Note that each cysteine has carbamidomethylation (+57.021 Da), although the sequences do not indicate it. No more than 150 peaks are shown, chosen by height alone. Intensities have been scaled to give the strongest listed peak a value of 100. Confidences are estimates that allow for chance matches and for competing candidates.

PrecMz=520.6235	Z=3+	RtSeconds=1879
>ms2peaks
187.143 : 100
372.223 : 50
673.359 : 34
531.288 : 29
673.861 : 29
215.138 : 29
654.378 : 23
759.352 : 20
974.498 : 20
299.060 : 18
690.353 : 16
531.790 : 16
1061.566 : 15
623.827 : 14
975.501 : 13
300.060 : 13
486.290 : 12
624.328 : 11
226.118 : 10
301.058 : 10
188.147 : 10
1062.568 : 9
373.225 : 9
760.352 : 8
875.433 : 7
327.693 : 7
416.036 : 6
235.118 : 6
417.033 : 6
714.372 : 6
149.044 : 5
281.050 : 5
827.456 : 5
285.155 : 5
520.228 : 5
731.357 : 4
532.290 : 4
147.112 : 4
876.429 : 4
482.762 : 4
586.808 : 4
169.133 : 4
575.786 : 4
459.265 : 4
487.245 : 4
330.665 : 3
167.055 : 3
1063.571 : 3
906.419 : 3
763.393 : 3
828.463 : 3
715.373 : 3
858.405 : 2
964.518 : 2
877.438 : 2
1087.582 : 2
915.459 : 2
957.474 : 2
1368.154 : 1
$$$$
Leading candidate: TLVGQPHLNLDPQK (confidence 99%)
Mods: none | Formula: C69H114N20O21 | Calculated monoisotopic mass: 1558.8467 Da | Matched intensity: 66% | Backbone bonds with an ion: 9 of 13 | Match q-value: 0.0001 | Protein match: Propane 2-monooxygenase, hydroxylase component large subunit (mimA, A0QTU8) | Organism: Mycolicibacterium smegmatis | Observed mass: 1558.849 Da | Stretches of unproven order: T1-L2, G4-Q5, N9-L10, P12-Q13
Assigned peaks: 147.11 y1, 187.14 a2, 188.15 a2 M+1, 215.14 b2, 226.12 internal QP, 235.12 internal PH, 285.16 internal VGQ, 372.22 y3, 373.23 y3 M+1, 482.76 y8++, 487.25 y4, 531.29 y9++, 531.79 y9++ M+1, 532.29 y9++ M+2, 586.81 y10-NH3++, 623.83 y11++, 624.33 y11++ M+1, 673.36 y12++, 673.86 y12++ M+1, 690.35 internal PHLNLD, 714.37 y6, 715.37 y6 M+1, 827.46 y7, 828.46 y7 M+1, 964.52 y8, 1061.57 y9, 1062.57 y9 M+1, 1063.57 y9 M+2
Another precursor seems to contribute: CRVNSAAFPAPIEK (3+, m/z 520.61): 486.29 y4, 654.38 y6, 759.35 b7, 906.42 b8

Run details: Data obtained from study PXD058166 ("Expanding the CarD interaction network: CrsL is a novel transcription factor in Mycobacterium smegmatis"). Sample species: Mycolicibacterium smegmatis. Digestion was done with trypsin. Precursors were fragmented using HCD; instrument: Orbitrap Fusion Lumos.